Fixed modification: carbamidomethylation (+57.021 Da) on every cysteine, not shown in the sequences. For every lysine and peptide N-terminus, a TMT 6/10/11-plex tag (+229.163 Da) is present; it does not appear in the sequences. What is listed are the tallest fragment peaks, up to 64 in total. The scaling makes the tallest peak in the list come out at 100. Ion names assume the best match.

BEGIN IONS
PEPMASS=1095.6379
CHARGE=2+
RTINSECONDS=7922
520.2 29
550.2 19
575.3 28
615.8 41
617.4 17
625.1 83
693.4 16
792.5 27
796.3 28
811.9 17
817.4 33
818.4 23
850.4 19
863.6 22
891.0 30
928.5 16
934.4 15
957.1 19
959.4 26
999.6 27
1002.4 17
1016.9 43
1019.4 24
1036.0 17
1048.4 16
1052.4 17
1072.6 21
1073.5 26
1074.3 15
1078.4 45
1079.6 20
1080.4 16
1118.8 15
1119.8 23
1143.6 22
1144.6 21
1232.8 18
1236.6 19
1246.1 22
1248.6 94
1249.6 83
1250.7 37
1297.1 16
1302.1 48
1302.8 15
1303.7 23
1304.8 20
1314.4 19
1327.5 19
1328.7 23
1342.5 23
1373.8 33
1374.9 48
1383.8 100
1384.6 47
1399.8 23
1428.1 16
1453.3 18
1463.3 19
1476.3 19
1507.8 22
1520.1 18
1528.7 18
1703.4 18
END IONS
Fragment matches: y3 +SSK 550.2, y5 +EI 792.5, y6 +A 863.6, y7 +A 934.4, y9 +AL 1118.8, y11 +AL 1302.8, y12 +A 1373.8, b5 817.4, b7 +AA 959.4, b8 +L 1072.6, b9 +A 1143.6
Match: EVMLDAALALAAEISSK (90%)
Error: +10.5 ppm
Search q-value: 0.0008
Protein: Delta(3,5)-Delta(2,4)-dienoyl-CoA isomerase, mitochondrial (ECH1, Q13011)

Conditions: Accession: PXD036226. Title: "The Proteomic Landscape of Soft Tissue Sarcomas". The origin of the sample is Homo sapiens. Proteomic profiling of formalin-fixed paraffin-embedded tumour specimens from 321 soft tissue sarcoma patients across 11 histological subtypes, to find molecular subgroups and prognostic signatures. Samples were multiplexed with TMT 11-plex alongside a pooled reference channel and fractionated, so each run holds a mix of patients. Digestion enzyme: trypsin. The spectra come from Orbitrap Fusion Lumos, and fragmentation was by CID. Fragment tolerance: 0.5 m/z.